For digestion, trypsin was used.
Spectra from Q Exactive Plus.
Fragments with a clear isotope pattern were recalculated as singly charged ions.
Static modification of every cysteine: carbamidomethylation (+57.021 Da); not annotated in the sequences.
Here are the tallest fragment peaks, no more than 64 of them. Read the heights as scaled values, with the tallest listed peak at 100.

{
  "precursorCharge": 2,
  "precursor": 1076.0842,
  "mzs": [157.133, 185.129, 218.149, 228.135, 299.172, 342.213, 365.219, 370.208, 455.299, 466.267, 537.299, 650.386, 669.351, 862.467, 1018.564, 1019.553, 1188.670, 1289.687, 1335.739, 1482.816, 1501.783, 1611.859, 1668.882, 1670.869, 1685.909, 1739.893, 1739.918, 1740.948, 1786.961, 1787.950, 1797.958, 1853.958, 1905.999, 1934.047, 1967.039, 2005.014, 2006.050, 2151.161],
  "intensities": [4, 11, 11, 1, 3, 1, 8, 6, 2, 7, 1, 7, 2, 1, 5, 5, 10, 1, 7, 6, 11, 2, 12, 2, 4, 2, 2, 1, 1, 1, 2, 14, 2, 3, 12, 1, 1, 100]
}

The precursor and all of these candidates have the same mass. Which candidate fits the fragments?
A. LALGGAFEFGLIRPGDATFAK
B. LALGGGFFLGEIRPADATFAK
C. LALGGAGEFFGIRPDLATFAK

Answer: C (LALGGAGEFFGIRPDLATFAK). How many b and y ions does each candidate match? 14 for A, 12 for B and 23 for C.

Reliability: 0.99
Fragment annotation: y2 at 218.149, y3 at 365.219, y4 at 466.267, y5 at 537.299, y6 at 650.386, y8 at 862.467, y9 at 1018.564, y11 at 1188.670, y12 at 1335.739, y13 at 1482.816, y14 at 1611.859, y15 at 1668.882, y16 at 1739.918, y18 at 1853.958, y19 at 1967.039, y20^2 at 1019.553, b2 at 185.129, b8 at 669.351, b13 at 1289.687, b15 at 1501.783, b17 at 1685.909, b18 at 1786.961, b19 at 1934.047, a2 at 157.133, prec at 2151.161, int. LGG at 228.135, int. ALGG at 299.172, b18+i at 1787.950